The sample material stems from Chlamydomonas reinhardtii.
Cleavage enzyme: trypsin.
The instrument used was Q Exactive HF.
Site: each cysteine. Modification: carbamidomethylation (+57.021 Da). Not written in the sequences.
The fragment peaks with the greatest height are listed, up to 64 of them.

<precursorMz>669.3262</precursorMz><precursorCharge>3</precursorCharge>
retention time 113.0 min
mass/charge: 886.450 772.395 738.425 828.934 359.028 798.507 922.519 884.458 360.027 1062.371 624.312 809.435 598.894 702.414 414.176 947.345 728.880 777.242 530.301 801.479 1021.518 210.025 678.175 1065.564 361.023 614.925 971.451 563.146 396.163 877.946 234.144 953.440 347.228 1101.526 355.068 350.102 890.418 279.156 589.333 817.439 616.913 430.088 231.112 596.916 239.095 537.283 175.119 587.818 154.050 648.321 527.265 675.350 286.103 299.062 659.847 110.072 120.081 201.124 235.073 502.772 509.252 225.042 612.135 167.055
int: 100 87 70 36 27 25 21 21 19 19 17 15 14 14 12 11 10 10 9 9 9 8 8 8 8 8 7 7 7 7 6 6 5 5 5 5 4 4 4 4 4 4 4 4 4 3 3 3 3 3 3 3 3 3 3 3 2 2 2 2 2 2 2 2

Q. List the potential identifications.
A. SM(+15.99)DISSLRTDFISFNTR (almost certain)

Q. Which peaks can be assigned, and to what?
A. 120.08 F immonium | 175.12 y1 | 235.07 b2 | 286.10 b3-CH4SO | 350.10 b3 | 537.28 y4 | 624.31 y5 | 728.88 y12++ | 772.40 y13++ | 828.93 y14++ | 877.95 y15-NH3++ | 884.46 y7 | 886.45 y15++
Another precursor seems to contribute: GLLEDPRVNAHVLAELTR, charge 3, m/z 668.37; its peaks: 589.33 y5 | 702.41 y6 | 801.48 y7 | 1065.56 b10